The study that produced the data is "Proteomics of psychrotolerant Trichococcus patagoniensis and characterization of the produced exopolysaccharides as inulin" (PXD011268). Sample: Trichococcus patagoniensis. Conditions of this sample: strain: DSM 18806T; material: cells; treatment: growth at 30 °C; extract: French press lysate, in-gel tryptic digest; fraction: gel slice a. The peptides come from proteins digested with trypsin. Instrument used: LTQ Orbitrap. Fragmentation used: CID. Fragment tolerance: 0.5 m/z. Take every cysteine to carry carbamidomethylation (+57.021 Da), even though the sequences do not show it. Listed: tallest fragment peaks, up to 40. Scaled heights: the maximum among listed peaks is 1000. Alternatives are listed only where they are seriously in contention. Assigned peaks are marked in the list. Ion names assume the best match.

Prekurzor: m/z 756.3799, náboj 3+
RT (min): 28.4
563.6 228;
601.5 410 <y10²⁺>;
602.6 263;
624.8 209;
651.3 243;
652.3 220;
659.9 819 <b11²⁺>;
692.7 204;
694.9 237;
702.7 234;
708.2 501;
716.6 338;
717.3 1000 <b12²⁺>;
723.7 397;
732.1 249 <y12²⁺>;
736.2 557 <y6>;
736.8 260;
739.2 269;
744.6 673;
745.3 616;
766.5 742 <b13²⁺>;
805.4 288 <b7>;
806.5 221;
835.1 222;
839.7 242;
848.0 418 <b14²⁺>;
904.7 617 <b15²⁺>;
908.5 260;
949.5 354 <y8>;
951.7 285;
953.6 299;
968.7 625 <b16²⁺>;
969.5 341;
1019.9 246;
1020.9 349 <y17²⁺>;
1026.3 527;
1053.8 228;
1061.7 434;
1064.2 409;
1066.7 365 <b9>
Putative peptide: ARTAYIEFNHDNVYLQNAK (confidence 0.99)
Mods: none; Formula: C101H151N29O31; Bond coverage: 9 of 18; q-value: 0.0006; From protein: Peptide/nickel transport system substrate-binding protein/oligopeptide transport system substrate-binding protein (C8U37_10839, A0A2T5IKX0); Residues: 296-314; Species: Trichococcus patagoniensis; Observed mass: 2266.118 Da; Order not fixed by the main ion series: A1-R2, T3-E7, F8-N9, H10-D11, N17-K19